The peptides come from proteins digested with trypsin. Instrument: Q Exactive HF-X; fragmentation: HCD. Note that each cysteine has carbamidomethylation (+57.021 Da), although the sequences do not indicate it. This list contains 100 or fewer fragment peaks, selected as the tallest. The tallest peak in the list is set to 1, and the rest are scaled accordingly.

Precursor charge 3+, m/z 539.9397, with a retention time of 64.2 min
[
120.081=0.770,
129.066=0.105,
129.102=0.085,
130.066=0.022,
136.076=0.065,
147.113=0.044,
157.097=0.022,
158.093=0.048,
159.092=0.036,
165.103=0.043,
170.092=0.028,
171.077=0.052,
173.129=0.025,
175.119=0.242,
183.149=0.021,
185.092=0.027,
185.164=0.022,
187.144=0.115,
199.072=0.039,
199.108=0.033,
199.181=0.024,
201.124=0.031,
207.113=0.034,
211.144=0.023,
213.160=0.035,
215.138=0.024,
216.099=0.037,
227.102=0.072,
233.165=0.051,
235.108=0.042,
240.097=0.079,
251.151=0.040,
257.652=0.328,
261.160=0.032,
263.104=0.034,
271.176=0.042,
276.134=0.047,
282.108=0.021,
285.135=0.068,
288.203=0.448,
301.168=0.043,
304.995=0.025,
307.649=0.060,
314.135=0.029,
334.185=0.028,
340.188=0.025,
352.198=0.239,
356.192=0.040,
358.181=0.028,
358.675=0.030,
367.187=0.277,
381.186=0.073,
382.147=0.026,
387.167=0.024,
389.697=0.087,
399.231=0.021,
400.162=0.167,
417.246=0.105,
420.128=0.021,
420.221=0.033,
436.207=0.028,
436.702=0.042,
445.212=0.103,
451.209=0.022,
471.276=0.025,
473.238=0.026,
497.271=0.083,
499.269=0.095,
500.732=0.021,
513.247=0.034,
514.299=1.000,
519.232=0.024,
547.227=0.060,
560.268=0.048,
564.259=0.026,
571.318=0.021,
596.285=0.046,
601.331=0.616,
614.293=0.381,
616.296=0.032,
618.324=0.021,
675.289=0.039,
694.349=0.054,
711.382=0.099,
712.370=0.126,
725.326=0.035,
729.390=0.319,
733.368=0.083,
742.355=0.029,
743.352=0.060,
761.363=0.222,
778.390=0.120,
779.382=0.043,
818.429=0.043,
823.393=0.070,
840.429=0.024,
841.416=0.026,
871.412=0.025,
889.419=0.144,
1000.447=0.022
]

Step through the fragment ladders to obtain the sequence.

Taking the precursor at m/z 539.9397 with its charge of 3+, we get a neutral mass of 1616.797 Da.

Reading the y ions from the C-terminus, with water plus a proton (19.018) as the start:
y1 175.119: +156.101 = R
y2 288.203: +113.084 = L/I
y3 417.246: +129.043 = E
y4 514.299: +97.053 = P
y5 601.331: +87.032 = S
y6 729.390: +128.059 = Q
What is left from the last y ion to MH+: 888.41 = residues left unassigned

b series, read from the N-terminus, starting from a proton (1.007):
b2 215.138: +214.131 = a mass that would fit L/I + T
b3 352.198: +137.060 = H
b4 499.269: +147.071 = F
b5 614.293: +115.024 = D
b6 761.363: +147.070 = F
b7 889.419: +128.056 = Q

Putting the steps together: [gap 214.131]HFDFQQSPELR. This is not a full sequence. L stands for leucine or isoleucine, which have the same mass.

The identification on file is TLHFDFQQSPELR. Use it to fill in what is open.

The gap of 214.131 is TL, calculated 214.132.
The whole peptide comes to 1616.795 Da, against 1616.797 measured.

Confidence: 99%
Fragment ions: 514.299: y4, 120.081: F immonium, 601.331: y5, 288.203: y2, 614.293: b5, 257.652: y4++, 729.390: y6, 175.119: y1, 352.198: b3, 761.363: b6, 400.162: internal HFD, 889.419: b7, 187.144: a2, 417.246: y3, 445.212: b7++, 711.382: y6-H2O, 499.269: b4, 733.368: a6, 497.271: y4-NH3, 381.186: b6++, 227.102: internal PE, 285.135: internal HF, 307.649: b5++, 743.352: b6-H2O, 547.227: internal HFDF, 158.093: y1-NH3, 276.134: internal FQ, 596.285: b5-H2O, 301.168: y5++, 436.702: b7-NH3++, 235.108: internal FD-CO, 271.176: y2-NH3, 251.151: internal LH, 356.192: y6-H2O++, 216.099: internal QS, 513.247: internal LHFD, 263.104: internal FD, 420.221: y7-H2O++, 199.108: internal PE-CO, 314.135: internal SPE, 436.207: b7-H2O++, 334.185: b3-H2O, 185.092: internal SP, 340.188: internal PEL, 871.412: b7-H2O, 840.429: y7-NH3, 215.138: b2, 157.097: internal SP-CO, 1000.447: b8-NH3, 399.231: y3-H2O, 500.732: b8-NH3++